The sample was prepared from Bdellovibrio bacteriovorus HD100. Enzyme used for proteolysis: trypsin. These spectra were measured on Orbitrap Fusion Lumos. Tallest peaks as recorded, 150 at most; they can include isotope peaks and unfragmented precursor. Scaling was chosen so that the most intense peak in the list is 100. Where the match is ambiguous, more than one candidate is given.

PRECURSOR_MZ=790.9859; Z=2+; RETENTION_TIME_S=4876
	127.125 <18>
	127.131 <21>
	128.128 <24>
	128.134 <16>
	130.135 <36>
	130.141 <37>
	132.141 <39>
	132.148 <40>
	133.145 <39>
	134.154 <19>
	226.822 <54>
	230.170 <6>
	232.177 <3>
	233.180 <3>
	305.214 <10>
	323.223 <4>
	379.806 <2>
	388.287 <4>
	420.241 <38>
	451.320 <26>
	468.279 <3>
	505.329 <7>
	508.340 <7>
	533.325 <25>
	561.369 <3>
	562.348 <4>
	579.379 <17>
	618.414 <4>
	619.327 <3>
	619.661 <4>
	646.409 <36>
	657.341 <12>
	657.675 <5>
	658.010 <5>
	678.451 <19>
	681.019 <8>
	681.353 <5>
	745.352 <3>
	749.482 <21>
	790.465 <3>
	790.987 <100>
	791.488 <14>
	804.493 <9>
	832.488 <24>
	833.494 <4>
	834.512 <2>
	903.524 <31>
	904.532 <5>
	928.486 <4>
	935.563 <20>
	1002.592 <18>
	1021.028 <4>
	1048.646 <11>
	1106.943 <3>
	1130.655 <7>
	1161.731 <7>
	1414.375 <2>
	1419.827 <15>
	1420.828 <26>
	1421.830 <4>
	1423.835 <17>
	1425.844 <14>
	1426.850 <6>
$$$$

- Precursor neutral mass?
  The calculation (m/z − 1.00728) × 2 returns 1579.957 Da.

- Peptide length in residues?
  8 residues.

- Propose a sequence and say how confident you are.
  [+304.2071]-DILWAVQK[+304.2071] [99%]

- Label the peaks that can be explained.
  m/z 127.125: reporter
m/z 127.131: reporter
m/z 128.128: reporter
m/z 128.134: reporter
m/z 130.135: reporter
m/z 130.141: reporter
m/z 132.141: reporter
m/z 132.148: reporter
m/z 133.145: reporter
m/z 134.154: reporter
m/z 305.214: intact tag
m/z 420.241: b1
m/z 451.320: y1
m/z 505.329: a2
m/z 533.325: b2
m/z 561.369: y2-H2O
m/z 562.348: y2-NH3
m/z 579.379: y2
m/z 618.414: a3
m/z 646.409: b3
m/z 678.451: y3
m/z 749.482: y4
m/z 790.987: parent++
m/z 791.488: parent++ M+1
m/z 804.493: a4
m/z 832.488: b4
m/z 833.494: b4 M+1
m/z 903.524: b5
m/z 904.532: b5 M+1
m/z 935.563: y5
m/z 1002.592: b6
m/z 1048.646: y6
m/z 1130.655: b7
m/z 1161.731: y7

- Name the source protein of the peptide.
  tRNA-specific adenosine deaminase (tadA, Q6MR63), residues 290 to 297.